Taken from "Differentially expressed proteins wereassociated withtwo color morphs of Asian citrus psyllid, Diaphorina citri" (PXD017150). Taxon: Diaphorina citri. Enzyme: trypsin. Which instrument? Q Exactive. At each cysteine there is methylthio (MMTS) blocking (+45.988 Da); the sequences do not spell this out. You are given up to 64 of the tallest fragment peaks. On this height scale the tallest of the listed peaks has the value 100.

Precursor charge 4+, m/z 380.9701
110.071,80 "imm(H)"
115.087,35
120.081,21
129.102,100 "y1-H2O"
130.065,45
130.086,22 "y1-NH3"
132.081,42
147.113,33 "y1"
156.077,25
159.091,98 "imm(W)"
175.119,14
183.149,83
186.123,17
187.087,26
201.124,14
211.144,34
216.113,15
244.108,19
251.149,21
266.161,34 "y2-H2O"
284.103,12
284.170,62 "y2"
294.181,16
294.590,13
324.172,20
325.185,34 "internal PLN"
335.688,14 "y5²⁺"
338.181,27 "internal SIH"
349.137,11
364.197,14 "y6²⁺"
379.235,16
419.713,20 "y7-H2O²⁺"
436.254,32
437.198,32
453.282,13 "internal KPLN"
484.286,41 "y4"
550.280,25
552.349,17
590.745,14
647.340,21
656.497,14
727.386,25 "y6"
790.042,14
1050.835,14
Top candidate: IKPLNVEGWSIHK, good, 90%
Modified residues: none | Chemical formula: C71H113N19O18 | Precursor error: +0.1 ppm | Share of listed intensity explained: 47% | Backbone bonds with an ion: 5 of 12 | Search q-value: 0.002 | Order not shown by the fragments: I1-E7, S10-I11